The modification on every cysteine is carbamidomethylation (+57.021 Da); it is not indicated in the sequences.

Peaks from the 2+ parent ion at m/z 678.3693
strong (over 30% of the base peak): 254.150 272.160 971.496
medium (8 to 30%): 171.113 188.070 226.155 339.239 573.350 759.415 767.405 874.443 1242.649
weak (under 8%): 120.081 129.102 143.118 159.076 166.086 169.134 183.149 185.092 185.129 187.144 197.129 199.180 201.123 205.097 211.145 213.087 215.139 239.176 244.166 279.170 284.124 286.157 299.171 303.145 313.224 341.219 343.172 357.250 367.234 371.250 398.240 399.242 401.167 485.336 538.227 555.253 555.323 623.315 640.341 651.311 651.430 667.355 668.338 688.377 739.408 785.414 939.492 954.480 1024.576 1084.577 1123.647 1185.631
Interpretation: IGTLPDADRIVW
Confidence in the match: firm, 99%
Mods: none; Chemical formula: C62H98N16O18; Mass error: -0.3 ppm; Share of listed intensity explained: 70%; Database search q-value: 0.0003; Protein match: mRNA cap guanine-N(7) methyltransferase (tag-72, Q9XVS1); Location: 170-181
Identified fragments: 971.496 y8+ | 254.150 b3-H2O+ | 272.160 b3+ | 759.415 y6+ | 171.113 b2+ | 874.443 y7+ | 573.350 y4+ | 1242.649 y11+ | 187.144 int(TL-CO) | 555.253 int(PDADR) | 205.097 y1+ | 668.338 int(PDADRI) | 1084.577 y9+ | 367.234 b4-H2O+ | 143.118 a2+ | 213.087 int(PD) | 939.492 b9+ | 159.076 int(GT) | 399.242 y3-H2O+ | 244.166 a3+ | 688.377 y5+ | 215.139 int(TL) | 183.149 int(LP-CO) | 185.092 int(PD-CO) | 1185.631 y10+ | 286.157 y2-H2O+ | 197.129 int(TL-H2O) | 343.172 int(ADR) | 284.124 int(PDA) | 211.145 int(LP)

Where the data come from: The sample was prepared from Caenorhabditis elegans. The study asks whether the disordered C-terminal domain of the synaptonemal complex protein SYP-4 carries phosphorylation sites that regulate meiotic crossovers in C. elegans. HA-tagged SYP-4 was immunoprecipitated from meiotic nuclei of synchronised young adults (three biological replicates; two trypsin-digested, one chymotrypsin-digested) and analysed for phosphosites. There are no treatment or genotype comparisons. The sample: strain: syp-4::ha(ie29); gfp::cosa-1(meIs8); genotype: HA-tagged SYP-4, GFP-tagged COSA-1; material: meiotic nuclei from germline; time: young adult (48 hours after L1); medium: peptone-enriched nematode growth medium with E. coli OP50; treatment: bait: anti-HA antibody (SYP-4::HA); extract: anti-HA immunoprecipitation, in-gel digestion. Digested with chymotrypsin.